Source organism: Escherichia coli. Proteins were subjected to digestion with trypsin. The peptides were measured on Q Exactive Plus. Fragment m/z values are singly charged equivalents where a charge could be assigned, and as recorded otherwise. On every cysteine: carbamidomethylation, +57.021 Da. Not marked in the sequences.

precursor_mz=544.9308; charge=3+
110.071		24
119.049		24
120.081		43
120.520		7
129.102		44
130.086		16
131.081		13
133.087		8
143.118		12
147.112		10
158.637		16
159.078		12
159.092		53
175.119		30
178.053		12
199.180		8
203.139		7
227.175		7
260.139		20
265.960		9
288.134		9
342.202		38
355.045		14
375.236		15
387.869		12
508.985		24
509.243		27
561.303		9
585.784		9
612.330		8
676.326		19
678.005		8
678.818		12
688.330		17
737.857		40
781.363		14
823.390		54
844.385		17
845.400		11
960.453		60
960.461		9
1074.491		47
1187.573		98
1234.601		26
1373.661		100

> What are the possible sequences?
ASTWLNHFDADSLR (firm)

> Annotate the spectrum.
y1 at 175.119; y3 at 375.236; y5 at 561.303; y6 at 676.326; y7 at 823.390; y8 at 960.453; y9 at 1074.491; y10 at 1187.573; y11 at 1373.661; y12++ at 737.857; y13++ at 781.363; b2 at 159.078; y10-NH3++ at 585.784; y11-NH3++ at 678.818; a2 at 131.081; TW-CO internal at 260.139; TW internal at 288.134; imm(H) at 110.071; imm(F) at 120.081; imm(W) at 159.092

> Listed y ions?
y1, y3, y5, y6, y7, y8, y9, y10, y11, y12 and y13.

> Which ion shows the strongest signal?
The ion y11 gives the peak at m/z 1373.661; it corresponds to the last 11 residues (WLNHFDADSLR), charge 1+.

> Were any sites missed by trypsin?
No site was missed.